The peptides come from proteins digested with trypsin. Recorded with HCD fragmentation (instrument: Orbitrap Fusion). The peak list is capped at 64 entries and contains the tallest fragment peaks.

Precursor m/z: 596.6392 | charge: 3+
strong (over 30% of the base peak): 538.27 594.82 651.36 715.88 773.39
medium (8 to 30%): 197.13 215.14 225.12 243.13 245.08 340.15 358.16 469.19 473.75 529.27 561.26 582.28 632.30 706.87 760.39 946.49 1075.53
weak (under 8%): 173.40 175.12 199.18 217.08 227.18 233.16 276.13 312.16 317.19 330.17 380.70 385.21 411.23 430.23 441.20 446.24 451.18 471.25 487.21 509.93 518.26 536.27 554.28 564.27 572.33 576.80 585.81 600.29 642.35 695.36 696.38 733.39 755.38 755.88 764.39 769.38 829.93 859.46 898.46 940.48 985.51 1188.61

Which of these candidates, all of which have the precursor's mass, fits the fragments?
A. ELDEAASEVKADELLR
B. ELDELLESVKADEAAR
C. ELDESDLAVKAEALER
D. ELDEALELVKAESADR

Choose B, ELDELLESVKADEAAR. Counting the matched b and y ions gives 8 for A, 23 for B, 8 for C and 8 for D.

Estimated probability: 99%
Labelled peaks:
- 175.12: y1
- 199.18: internal-LL-CO
- 215.14: a2
- 217.08: internal-ES
- 225.12: b2-H2O
- 227.18: internal-LL
- 243.13: b2
- 245.08: internal-DE
- 317.19: y3
- 330.17: a3
- 340.15: b3-H2O
- 358.16: b3
- 380.70: y7++
- 430.23: y8++
- 446.24: y4
- 469.19: b4-H2O
- 471.25: internal-LDEL
- 473.75: y9++
- 487.21: b4
- 529.27: y10-H2O++
- 538.27: y10++
- 561.26: y5
- 582.28: b5-H2O
- 585.81: y11-H2O++
- 594.82: y11++
- 600.29: b5
- 632.30: y6
- 642.35: y12-H2O++
- 651.36: y12++
- 695.36: b6-H2O
- 706.87: y13-H2O++
- 715.88: y13++
- 760.39: y7
- 764.39: y14-H2O++
- 773.39: y14++
- 829.93: y15++
- 859.46: y8
- 946.49: y9
- 1075.53: y10
- 1188.61: y11